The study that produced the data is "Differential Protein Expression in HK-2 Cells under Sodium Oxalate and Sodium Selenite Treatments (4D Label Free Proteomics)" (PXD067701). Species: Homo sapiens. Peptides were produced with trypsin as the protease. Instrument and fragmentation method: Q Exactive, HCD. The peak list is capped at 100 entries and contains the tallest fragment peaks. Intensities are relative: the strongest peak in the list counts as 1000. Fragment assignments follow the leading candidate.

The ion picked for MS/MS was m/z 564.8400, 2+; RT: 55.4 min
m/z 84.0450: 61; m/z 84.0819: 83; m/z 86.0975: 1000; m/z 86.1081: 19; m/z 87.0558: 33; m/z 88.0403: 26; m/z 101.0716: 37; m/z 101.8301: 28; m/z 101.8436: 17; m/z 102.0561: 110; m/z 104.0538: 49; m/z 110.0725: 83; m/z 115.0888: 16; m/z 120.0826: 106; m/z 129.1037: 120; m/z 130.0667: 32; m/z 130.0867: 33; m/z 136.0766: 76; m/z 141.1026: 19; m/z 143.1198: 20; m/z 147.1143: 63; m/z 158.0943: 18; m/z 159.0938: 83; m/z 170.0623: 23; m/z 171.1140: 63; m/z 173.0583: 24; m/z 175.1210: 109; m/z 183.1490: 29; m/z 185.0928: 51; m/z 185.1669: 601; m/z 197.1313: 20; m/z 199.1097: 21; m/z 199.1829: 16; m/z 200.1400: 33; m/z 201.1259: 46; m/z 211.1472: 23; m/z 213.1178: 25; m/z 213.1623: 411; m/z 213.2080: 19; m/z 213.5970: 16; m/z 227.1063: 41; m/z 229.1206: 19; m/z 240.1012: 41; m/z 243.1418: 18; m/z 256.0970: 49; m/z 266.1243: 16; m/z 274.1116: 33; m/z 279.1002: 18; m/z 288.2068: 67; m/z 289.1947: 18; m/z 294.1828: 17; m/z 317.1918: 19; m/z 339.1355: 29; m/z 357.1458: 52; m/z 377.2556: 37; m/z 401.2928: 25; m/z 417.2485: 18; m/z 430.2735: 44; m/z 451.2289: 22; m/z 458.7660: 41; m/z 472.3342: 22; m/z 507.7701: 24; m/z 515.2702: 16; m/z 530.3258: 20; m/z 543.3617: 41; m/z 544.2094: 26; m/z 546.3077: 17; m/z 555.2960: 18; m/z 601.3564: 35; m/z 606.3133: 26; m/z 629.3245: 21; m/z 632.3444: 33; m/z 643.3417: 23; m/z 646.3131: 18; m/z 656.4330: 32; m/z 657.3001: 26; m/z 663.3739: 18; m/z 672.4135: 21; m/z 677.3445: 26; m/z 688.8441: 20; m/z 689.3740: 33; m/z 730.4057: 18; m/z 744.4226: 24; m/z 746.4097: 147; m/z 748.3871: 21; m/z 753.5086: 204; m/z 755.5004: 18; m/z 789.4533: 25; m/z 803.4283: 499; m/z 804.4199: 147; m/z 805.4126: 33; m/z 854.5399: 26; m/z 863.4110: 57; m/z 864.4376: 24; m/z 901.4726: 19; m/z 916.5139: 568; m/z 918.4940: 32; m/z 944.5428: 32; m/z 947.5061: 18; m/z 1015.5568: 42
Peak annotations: {"y(1) +R": 175.12, "y(2) +L": 288.21, "y(3) +L": 401.29, "y(4) +A": 472.33, "y(7) +GGC(+57.02)": 746.41, "y(8) +G": 803.43, "y(9) +L": 916.51, "y(9)^2+": 458.77, "b(2) +IV": 213.16, "y(1)-NH3": 158.09, "a(2)": 185.17, "internal LG-CO": 143.12, "internal LG": 171.11, "imm. L/I": 86.10}
Proposed peptide: IVLGGGC(+57.02)ALLR (0.99)
Monoisotopic mass: 1127.6485 Da
Cleavages seen: 7 of 10
Organism: Homo sapiens